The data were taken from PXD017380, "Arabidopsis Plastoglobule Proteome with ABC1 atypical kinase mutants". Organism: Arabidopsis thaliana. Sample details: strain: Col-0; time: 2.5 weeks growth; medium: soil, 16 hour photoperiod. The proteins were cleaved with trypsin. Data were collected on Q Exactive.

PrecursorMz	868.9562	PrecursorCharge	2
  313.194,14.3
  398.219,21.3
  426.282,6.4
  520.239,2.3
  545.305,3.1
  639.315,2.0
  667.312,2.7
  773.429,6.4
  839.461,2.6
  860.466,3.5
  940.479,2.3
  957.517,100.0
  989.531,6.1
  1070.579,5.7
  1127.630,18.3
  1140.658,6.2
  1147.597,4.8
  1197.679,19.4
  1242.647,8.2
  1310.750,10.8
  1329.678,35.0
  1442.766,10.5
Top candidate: FFISDGLPSPFGPTVR
Certainty: confident, 99%
Alternatives: nothing close
Monoisotopic mass: 1735.8934 Da | Mass error: +2.6 ppm | Intensity explained: 65% | Bonds covered: 8 of 15 | Observed mass: 1735.898 Da | Order not shown by the fragments: P10-R16
Peak assignments:
  313.194,14.3 [?]
  398.219,21.3 [?]
  426.282,6.4 [?]
  520.239,2.3 [?]
  545.305,3.1 [?]
  639.315,2.0 [a6]
  667.312,2.7 [b6]
  773.429,6.4 [y7]
  839.461,2.6 [?]
  860.466,3.5 [y8]
  940.479,2.3 [y9-NH3]
  957.517,100.0 [y9]
  989.531,6.1 [?]
  1070.579,5.7 [?]
  1127.630,18.3 [y11]
  1140.658,6.2 [?]
  1147.597,4.8 [?]
  1197.679,19.4 [?]
  1242.647,8.2 [y12]
  1310.750,10.8 [?]
  1329.678,35.0 [y13]
  1442.766,10.5 [y14]